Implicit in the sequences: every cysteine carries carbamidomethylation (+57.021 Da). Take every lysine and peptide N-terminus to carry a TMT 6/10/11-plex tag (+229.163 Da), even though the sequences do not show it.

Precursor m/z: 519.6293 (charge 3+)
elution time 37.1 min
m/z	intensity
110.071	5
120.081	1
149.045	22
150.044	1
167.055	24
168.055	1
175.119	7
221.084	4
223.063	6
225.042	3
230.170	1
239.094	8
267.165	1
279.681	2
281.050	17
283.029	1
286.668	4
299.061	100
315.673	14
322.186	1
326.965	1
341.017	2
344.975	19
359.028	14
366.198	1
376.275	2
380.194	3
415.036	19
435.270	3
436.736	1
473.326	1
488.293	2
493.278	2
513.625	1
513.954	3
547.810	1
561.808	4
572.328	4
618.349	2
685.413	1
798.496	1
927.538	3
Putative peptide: REDELLHLFR (confidence 99%)
Modified residues: only the fixed ones
Formula: C67[13C]4H114N19[15N]O19
Theoretical neutral mass: 1555.8674 Da
Precursor error: -0.8 ppm
Share of listed intensity explained: 20%
Cleavages seen: 7 of 9
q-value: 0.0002
Protein match: Phenylacetate--CoA ligase (DQK91_10110, A0A6P1ZHX6)
Order taken from the database: R1-D3
Assignments:
y1: 175.119
y2: 322.186
y3: 435.270
y4: 572.328
y4^2: 286.668
y5: 685.413
y6: 798.496
y7: 927.538
b3^2: 315.673
b4^2: 380.194
b5^2: 436.736
b6^2: 493.278
b7^2: 561.808
b8^2: 618.349
parent-H2O^3: 513.625
parent-NH3^3: 513.954
immonium H: 110.071
immonium F: 120.081
cleaved tag: 230.170

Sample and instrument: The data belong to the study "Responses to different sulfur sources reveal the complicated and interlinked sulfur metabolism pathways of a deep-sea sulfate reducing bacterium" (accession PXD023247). Taxon: Oceanidesulfovibrio marinus. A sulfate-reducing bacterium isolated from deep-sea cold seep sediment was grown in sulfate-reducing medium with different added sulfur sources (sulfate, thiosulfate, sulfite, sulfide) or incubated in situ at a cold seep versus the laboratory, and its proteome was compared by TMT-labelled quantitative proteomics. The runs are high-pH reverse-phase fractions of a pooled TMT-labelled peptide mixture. Conditions of this sample: run type: fraction series; strain: CS1; material: cells. Digestion protease: trypsin. Spectra were acquired by HCD fragmentation; the instrument was Q Exactive Plus.